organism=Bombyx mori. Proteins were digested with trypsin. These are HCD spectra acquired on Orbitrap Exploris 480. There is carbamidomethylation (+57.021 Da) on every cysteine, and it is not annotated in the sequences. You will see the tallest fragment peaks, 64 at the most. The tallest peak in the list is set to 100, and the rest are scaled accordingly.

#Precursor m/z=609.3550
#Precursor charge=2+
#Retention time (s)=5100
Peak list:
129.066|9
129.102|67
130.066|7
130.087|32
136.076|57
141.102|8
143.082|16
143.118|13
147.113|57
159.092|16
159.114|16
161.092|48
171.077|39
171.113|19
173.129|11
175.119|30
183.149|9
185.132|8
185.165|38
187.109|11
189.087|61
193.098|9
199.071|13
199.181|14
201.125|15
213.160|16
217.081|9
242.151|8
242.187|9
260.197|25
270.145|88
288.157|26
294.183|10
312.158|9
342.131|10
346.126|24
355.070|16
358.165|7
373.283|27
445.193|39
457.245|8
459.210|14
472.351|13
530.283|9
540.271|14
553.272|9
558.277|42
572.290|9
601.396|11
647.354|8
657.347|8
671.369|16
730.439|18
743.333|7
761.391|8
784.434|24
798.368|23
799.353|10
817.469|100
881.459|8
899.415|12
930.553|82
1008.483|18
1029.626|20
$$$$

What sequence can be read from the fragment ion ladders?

The precursor at m/z 609.3550 with charge 2+ has a neutral mass of 1216.695 Da.

Reading from the C-terminal end, the y series starts at water plus a proton (19.018):
y1 147.113: +128.095 = K
y2 260.197: +113.084 = L/I
y3 373.283: +113.086 = L/I
y4 472.351: +99.068 = V
y5 601.396: +129.045 = E
y6 730.439: +129.043 = E
y7 817.469: +87.030 = S
y8 930.553: +113.084 = L/I
y9 1029.626: +99.073 = V
From the last y ion up to MH+: 188.08 = a gap consistent with G + M, or S + T

Series: b; read from: N-terminus; start: a proton (1.007):
b2 189.087: +188.080 = a gap consistent with G + M, or S + T
b3 288.157: +99.070 = V

What the steps support is <188.080>VLSEEVLLK; they leave the rest open. Each L may be isoleucine.

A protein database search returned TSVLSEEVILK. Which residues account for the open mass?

- TS: calculated 188.080, observed 188.080
Total: 1216.691 Da calculated, 1216.695 Da from the precursor.

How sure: 99%
Peak identities:
- y_1-H2O, 129.102
- y_1-NH3, 130.087
- y_1, 147.113
- int. SV-CO, 159.114
- a_2, 161.092
- b_2-H2O, 171.077
- int. LS-CO, 173.129
- int. VL-CO, 185.165
- int. SV, 187.109
- b_2, 189.087
- int. SE-H2O, 199.071
- int. LS, 201.125
- int. VL, 213.160
- int. SE, 217.081
- y_2-H2O, 242.187
- y_2, 260.197
- b_3-H2O, 270.145
- b_3, 288.157
- int. SEE, 346.126
- int. EEV, 358.165
- y_3, 373.283
- int. SEEV, 445.193
- int. LSEE, 459.210
- y_4, 472.351
- y_5, 601.396
- y_6, 730.439
- y_7, 817.469
- y_8, 930.553
- y_9, 1029.626